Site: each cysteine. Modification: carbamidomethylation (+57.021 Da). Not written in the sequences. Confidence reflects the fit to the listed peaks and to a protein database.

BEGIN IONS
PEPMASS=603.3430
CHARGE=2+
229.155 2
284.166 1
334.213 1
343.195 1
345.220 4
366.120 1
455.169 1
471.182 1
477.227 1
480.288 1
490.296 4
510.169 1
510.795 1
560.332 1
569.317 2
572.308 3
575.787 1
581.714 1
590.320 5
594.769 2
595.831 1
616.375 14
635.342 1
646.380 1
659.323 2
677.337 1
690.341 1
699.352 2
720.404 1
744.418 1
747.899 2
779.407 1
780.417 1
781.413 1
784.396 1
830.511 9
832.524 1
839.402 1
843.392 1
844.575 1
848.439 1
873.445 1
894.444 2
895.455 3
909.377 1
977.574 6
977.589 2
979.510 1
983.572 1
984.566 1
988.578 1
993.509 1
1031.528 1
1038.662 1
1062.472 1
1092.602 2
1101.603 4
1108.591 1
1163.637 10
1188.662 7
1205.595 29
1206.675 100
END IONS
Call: LDFK[hydroxyisobutyryl]SLAAVR (good, 90%)
Formula: C55H92N14O16
Theoretical neutral mass: 1204.6816 Da
Intensity explained: 17%
Backbone bonds with an ion: 6 of 9
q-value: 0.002
Source protein: Protein FAM151B (Fam151b, D3YUE4)
Position in protein: 102-111
Protein's organism: Mus musculus
Stretches of unproven order: L6-A7, A8-R10
Matched peaks:
| m/z | ion |
|---|---|
| 345.220 | y3+ |
| 480.288 | y8-H2O++ |
| 572.308 | b4-H2O+ |
| 590.320 | b4+ |
| 616.375 | y6+ |
| 677.337 | b5+ |
| 830.511 | y7+ |
| 977.574 | y8+ |
| 1092.602 | y9+ |

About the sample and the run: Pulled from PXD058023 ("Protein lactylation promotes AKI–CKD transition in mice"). The sample is from Mus musculus. Experimental condition: material: kidney. For digestion, trypsin was used. For these measurements the instrument was timsTOF Pro. Charge deconvolution was applied to those fragments whose charge was readable.